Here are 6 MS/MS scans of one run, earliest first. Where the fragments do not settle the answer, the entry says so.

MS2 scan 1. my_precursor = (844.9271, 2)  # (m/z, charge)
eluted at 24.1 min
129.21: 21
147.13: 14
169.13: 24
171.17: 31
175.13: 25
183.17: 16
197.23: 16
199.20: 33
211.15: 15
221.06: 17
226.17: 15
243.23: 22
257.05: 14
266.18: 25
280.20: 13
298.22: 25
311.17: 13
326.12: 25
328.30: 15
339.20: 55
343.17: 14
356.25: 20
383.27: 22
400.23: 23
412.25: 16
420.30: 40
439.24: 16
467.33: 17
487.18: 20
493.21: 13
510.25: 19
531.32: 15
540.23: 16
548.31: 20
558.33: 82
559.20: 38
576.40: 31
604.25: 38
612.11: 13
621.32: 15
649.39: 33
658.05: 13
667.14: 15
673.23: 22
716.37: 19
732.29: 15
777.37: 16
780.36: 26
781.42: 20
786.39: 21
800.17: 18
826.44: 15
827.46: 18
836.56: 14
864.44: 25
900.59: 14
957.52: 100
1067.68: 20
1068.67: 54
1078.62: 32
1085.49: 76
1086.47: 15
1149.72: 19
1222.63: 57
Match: TPVNQATLSQTQGSEK
Assignment confidence: 0.99
Elemental formula: C69H117N21O28 | Calculated mass: 1687.8377 Da | From protein: Transcriptional regulator Kaiso (ZBTB33, Q86T24) | Location: 251-266 | Specificity: one end was not made by the enzyme
What each peak is:
| m/z | ion |
|---|---|
| 147.13 | y1 |
| 420.30 | y4 |
| 548.31 | y5 |
| 649.39 | y6 |
| 777.37 | y7 |
| 864.44 | y8 |
| 1078.62 | y10 |
| 1149.72 | y11 |
| 199.20 | b2 |
| 298.22 | b3 |
| 412.25 | b4 |
| 129.21 | y1-H2O |
| 531.32 | y5-NH3 |
| 280.20 | b3-H2O |
| 171.17 | a2 |
| 540.23 | b5 or y10++ |

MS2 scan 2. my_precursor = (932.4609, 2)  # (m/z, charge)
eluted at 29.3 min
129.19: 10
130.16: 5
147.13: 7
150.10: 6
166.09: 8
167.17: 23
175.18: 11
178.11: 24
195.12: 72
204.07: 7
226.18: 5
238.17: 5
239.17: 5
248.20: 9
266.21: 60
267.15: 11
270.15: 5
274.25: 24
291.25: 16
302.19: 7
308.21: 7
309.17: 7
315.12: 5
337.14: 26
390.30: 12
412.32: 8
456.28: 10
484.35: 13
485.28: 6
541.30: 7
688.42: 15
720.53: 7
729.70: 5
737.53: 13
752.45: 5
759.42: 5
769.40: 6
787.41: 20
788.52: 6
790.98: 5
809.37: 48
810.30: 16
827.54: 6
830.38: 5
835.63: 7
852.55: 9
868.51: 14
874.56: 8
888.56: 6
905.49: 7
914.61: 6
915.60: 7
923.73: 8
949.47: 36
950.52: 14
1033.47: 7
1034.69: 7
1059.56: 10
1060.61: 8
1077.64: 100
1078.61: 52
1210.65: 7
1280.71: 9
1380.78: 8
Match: GHAAFTSDPKPTIEVSGK with a sodium ion in place of a proton (+21.982 Da) (unlocalised)
Assignment confidence: 0.90
From protein: Glutathione reductase, mitochondrial (GSR, P00390) | Location: 172-189
What each peak is:
| m/z | ion |
|---|---|
| 147.13 | y1 |
| 204.07 | y2 |
| 291.25 | y3 |
| 390.30 | y4 |
| 541.30 | y5 |
| 852.55 | y8 |
| 1077.64 | y10 |
| 1380.78 | y13 |
| 195.12 | b2 |
| 266.21 | b3 |
| 337.14 | b4 |
| 484.35 | b5 |
| 787.41 | b8 |
| 1210.65 | b12 |
| 129.19 | y1-H2O |
| 274.25 | y3-NH3 |
| 737.53 | y7-H2O |
| 1059.56 | y10-H2O |
| 790.98 | y15-H2O++ |
| 178.11 | b2-NH3 |
| 248.20 | b3-H2O |
| 769.40 | b8-H2O |
| 167.17 | a2 |
| 238.17 | a3 |
| 456.28 | a5 |
| 759.42 | a8 |
| 923.73 | prec-H2O++ |
| 788.52 | b8 iso1 |
| 1078.61 | y10 iso1 |

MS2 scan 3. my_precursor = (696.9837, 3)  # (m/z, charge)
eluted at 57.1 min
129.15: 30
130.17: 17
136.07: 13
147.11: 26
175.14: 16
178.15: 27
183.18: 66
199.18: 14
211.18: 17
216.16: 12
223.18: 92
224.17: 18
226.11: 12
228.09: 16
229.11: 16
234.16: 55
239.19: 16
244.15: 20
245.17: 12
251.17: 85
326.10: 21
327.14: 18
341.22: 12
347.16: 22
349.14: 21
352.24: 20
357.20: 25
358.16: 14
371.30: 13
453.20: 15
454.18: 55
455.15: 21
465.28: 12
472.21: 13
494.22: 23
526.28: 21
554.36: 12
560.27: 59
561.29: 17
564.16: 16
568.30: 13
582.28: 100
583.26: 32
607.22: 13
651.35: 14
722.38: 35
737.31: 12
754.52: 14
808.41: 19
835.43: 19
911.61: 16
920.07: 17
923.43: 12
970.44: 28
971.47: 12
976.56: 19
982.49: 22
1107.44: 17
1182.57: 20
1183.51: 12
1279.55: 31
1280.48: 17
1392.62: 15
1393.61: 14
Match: HLNEIDLFHC[+57.0215]IDPNDSK plus a sodium ion in place of a proton (+21.982 Da), site not determined
Assignment confidence: 0.90
From protein: Prostaglandin E synthase 3 (PTGES3, Q15185) | Location: 49-65
What each peak is:
| m/z | ion |
|---|---|
| 147.11 | y1 |
| 234.16 | y2 |
| 371.30 | y3 |
| 582.28 | y5 |
| 349.14 | y6++ |
| 970.44 | y8 |
| 1107.44 | y9 |
| 554.36 | y9++ |
| 920.07 | y15++ |
| 976.56 | y16++ |
| 651.35 | y16+++ |
| 251.17 | b2 |
| 183.18 | b3++ |
| 494.22 | b4 |
| 607.22 | b5 |
| 722.38 | b6 |
| 835.43 | b7 |
| 982.49 | b8 |
| 560.27 | b9++ |
| 1279.55 | b10 |
| 1392.62 | b11 |
| 754.52 | b12++ |
| 129.15 | y1-H2O |
| 216.16 | y2-H2O |
| 347.16 | b3-H2O |
| 223.18 | a2 |
| 583.26 | y5 iso1 |
| 971.47 | y8 iso1 |
| 1280.48 | b10 iso1 |
| 1393.61 | b11 iso1 |

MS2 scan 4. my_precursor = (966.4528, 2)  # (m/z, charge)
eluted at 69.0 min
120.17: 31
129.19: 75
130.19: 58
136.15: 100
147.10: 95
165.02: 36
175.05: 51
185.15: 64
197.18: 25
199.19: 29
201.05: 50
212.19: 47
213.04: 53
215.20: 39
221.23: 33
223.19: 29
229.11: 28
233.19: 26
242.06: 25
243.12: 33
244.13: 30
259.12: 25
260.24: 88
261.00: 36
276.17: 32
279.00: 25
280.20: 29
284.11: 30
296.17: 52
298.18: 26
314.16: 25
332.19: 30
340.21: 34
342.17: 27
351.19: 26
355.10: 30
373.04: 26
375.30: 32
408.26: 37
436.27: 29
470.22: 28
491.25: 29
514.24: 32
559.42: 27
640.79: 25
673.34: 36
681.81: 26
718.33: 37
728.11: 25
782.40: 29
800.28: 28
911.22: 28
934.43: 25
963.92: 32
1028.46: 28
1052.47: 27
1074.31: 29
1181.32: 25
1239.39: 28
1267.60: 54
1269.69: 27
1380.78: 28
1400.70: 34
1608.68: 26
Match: M[+15.9949]QQQLDEYQELLDIK + a sodium ion in place of a proton (+21.982 Da) (site open)
Assignment confidence: 0.90
From protein: Prelamin-A/C (LMNA, P02545) | Location: 352-366
What each peak is:
| m/z | ion |
|---|---|
| 147.10 | y1 |
| 260.24 | y2 |
| 375.30 | y3 |
| 1400.70 | y11 |
| 276.17 | b2 |
| 911.22 | b7 |
| 1074.31 | b8 |
| 129.19 | y1-H2O |
| 242.06 | y2-H2O |
| 470.22 | y4-H2O |
| 1269.69 | y10-H2O |
| 259.12 | b2-NH3 |
| 514.24 | b4-H2O |
| 120.17 | a1 |
| 136.15 | imm Y |

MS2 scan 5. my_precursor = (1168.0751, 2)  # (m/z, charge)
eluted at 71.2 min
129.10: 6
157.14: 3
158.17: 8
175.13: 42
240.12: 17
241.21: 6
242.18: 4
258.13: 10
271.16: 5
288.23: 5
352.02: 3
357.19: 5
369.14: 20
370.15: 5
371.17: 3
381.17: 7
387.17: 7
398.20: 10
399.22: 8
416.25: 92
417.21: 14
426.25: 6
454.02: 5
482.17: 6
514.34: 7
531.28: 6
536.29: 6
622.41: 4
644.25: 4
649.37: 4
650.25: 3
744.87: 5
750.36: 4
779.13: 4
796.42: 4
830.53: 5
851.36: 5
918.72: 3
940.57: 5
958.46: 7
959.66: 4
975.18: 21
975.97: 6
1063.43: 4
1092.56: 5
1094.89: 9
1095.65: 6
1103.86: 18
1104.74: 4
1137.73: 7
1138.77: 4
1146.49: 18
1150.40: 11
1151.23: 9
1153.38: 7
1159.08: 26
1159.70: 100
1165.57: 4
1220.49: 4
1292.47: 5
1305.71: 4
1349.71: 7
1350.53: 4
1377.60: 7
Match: unassigned

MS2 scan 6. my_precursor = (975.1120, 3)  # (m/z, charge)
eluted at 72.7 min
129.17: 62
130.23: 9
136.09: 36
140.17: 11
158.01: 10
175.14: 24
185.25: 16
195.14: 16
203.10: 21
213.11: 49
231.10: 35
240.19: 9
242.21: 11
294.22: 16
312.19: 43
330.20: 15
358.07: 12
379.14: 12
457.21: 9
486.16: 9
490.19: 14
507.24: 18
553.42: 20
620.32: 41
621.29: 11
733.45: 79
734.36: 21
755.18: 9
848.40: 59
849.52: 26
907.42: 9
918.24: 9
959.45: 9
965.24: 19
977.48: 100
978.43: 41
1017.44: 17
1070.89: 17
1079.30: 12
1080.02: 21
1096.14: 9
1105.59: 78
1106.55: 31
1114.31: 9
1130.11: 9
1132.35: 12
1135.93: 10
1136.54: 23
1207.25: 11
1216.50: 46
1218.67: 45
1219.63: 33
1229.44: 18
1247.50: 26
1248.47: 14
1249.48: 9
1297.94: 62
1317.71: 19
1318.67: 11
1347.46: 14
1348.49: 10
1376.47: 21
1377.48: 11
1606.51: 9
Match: unidentified

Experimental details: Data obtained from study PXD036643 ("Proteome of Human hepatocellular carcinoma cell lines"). Sample source (organism): Homo sapiens. Proteomic profiling of nine commonly used hepatocellular carcinoma cell lines, with each cell line's digest fractionated by high-pH reversed-phase chromatography into six fractions and analysed by data-dependent LC-MS/MS. The aim is a proteome overview of the cell lines and a spectral library for DIA quantification. The runs here are the six fractions of one replicate of the HCCLM3 cell line. Cells lysed in T-PER with sonication, FASP trypsin digestion, high-pH reversed-phase tip fractionation into six fractions; nanoLC C18 80-min gradient on Orbitrap Fusion Lumos, DDA with HCD and ion-trap MS2. Conditions of this sample: run type: fraction series; strain: HCCLM3; material: cultured cells; health: hepatocellular carcinoma; medium: DMEM with 10% fetal bovine serum; extract: whole-cell lysate tryptic peptides, high-pH reversed-phase fractionated; fraction: 3. Peptides were produced with trypsin as the protease. Fragmentation = HCD. Fragment masses are of low resolution, good to about 0.5 m/z.